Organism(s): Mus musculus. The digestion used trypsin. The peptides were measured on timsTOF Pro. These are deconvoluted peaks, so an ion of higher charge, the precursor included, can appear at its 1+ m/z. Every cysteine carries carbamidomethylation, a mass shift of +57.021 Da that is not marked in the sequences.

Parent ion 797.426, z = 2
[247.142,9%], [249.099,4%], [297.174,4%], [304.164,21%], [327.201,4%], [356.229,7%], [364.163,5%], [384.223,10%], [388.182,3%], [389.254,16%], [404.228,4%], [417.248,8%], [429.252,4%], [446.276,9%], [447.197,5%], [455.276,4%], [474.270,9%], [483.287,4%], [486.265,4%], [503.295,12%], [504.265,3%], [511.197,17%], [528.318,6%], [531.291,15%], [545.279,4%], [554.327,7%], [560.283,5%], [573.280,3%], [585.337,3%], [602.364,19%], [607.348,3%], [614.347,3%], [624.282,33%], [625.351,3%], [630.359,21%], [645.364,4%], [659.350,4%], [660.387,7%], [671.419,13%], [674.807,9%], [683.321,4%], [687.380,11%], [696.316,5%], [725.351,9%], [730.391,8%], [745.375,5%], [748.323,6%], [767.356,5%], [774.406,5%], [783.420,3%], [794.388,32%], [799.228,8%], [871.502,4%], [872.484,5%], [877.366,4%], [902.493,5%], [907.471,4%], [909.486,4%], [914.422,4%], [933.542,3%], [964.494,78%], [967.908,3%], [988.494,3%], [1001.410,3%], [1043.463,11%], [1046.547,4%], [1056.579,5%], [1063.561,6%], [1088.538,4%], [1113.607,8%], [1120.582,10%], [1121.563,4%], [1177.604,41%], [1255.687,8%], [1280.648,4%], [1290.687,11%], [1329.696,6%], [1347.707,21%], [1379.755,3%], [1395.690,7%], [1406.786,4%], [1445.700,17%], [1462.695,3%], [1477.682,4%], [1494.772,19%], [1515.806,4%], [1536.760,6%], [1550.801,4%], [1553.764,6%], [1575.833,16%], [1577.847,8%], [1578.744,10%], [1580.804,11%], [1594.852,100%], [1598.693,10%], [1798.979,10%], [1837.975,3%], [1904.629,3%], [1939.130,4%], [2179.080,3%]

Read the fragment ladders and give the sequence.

Precursor: m/z 797.426; charge: 2+; neutral mass: 1592.837 Da.

Starting from water plus a proton (19.018), the y series reads from the C-terminus:
y? 364.163: +345.145 = a gap, left open
y? 511.197: +147.034 = M(+15.99)
y? 624.282: +113.085 = L/I
y? 794.388: +170.106 = possibly A + V, or G + L/I
y? 907.471: +113.083 = L/I
y? 964.494: +57.023 = G
y? 1063.561: +99.067 = V
y? 1120.582: +57.021 = G
y? 1177.604: +57.022 = G
y? 1290.687: +113.083 = L/I
y? 1347.707: +57.020 = G
y? 1494.772: +147.065 = F
Last y -> MH+ (whole peptide): 99.07 = V

Series: b; read from: N-terminus; start: a proton (1.007):
b2 247.142: +246.135 = possibly F + V
b3 304.164: +57.022 = G
b4 417.248: +113.084 = L/I
b5 474.270: +57.022 = G
b6 531.291: +57.021 = G
b7 630.359: +99.068 = V
b8 687.380: +57.021 = G
b10 871.502: +184.122 = possibly A + L/I

Across the two ladders, b 871.502 to the complement of y 794.388: 71.04 = A
Across the two ladders, b 871.502 to the complement of y 624.282: 99.07 = V

Reading, N- to C-terminus: VFGLGGVGLAVLM(+15.99)[gap 345.145] (unresolved stretches are given as masses). L is written for L/I.

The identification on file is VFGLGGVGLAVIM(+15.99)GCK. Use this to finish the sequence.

345.145: GC(+57.02)K, 345.147 by calculation
Whole peptide: calculated 1592.842 Da, measured 1592.837.

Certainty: 99%
What each peak is: 964.494 y9, 1177.604 y12, 624.282 y5, 794.388 y7, 630.359 b7, 304.164 b3, 1347.707 y14, 602.364 a7, 1494.772 y15, 511.197 y4, 389.254 a4, 531.291 b6, 503.295 a6, 1290.687 y13, 687.380 b8, 1120.582 y11, 446.276 a5, 247.142 b2, 474.270 b5, 417.248 b4, 1113.607 y12-CH4SO, 730.391 y7-CH4SO, 1063.561 y10, 447.197 y4-CH4SO, 364.163 y3, 560.283 y5-CH4SO, 1056.579 y11-CH4SO, 327.201 int(LGGV), 659.350 y6-CH4SO, 871.502 b10, 907.471 y8